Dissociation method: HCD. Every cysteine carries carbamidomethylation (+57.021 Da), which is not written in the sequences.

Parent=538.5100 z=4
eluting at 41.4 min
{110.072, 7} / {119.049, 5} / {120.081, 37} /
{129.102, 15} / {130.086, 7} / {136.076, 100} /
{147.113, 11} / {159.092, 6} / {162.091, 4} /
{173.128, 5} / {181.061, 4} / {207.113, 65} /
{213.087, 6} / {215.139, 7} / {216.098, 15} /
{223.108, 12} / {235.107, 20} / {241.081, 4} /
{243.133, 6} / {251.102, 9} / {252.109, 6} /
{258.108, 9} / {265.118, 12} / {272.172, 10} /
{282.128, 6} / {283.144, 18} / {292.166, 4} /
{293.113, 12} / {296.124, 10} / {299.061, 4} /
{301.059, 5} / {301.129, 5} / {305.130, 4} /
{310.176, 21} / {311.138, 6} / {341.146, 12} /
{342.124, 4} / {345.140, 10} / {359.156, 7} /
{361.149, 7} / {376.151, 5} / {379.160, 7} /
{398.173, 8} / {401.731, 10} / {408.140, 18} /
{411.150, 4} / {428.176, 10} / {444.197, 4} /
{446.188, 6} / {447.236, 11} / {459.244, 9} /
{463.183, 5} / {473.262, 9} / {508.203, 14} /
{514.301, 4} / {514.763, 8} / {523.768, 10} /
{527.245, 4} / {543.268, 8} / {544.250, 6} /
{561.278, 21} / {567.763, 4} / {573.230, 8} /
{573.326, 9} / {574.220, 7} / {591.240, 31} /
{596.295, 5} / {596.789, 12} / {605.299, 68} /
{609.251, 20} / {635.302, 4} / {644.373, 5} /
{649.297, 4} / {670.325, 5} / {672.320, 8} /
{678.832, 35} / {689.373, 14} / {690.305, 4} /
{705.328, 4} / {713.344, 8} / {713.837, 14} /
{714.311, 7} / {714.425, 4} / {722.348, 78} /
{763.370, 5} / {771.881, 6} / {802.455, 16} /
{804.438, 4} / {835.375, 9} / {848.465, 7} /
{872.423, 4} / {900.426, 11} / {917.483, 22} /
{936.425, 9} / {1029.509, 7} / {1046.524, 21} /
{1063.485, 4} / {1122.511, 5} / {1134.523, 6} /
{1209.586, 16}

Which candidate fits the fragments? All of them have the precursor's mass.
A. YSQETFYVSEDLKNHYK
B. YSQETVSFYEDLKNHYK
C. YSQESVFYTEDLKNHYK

The answer is B, YSQETVSFYEDLKNHYK. Matches (b and y ions) = 16 for A, 20 for B and 14 for C.

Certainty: 90%
Peak identities: 136.076 = imm Y, 722.348 = y11^2, 605.299 = y9^2, 207.113 = internal-SF-28, 120.081 = imm F, 678.832 = y10^2, 591.240 = b5-18, 917.483 = y7, 310.176 = y2, 1046.524 = y8, 561.278 = y4, 609.251 = b5, 235.107 = internal-SF, 283.144 = internal-FY-28, 408.140 = internal-YED, 802.455 = y6, 1209.586 = y9, 216.098 = internal-SQ, 129.102 = y1-18, 713.837 = y11-17^2, 689.373 = y5, 508.203 = b4, 341.146 = internal-QET-18, 265.118 = internal-YE-28, 223.108 = a2, 293.113 = internal-YE, 596.789 = y9-17^2, 147.113 = y1, 447.236 = y3, 401.731 = y6^2, 523.768 = y8^2, 345.140 = internal-SQE, 459.244 = y7^2, 258.108 = internal-QE, 251.102 = b2, 514.763 = y8-18^2, 713.344 = y11-18^2, 543.268 = y4-18, 398.173 = internal-SFY, 379.160 = b3, 361.149 = b3-18, 110.072 = imm H, 359.156 = internal-QET, 130.086 = y1-17, 311.138 = internal-FY, 771.881 = y12^2, 446.188 = internal-SQET, 252.109 = internal-NH, 544.250 = y4-17, 670.325 = y10-17^2, 763.370 = y12-17^2, 596.295 = y9-18^2, 301.129 = internal-HY, 690.305 = b6-18, 292.166 = y2-18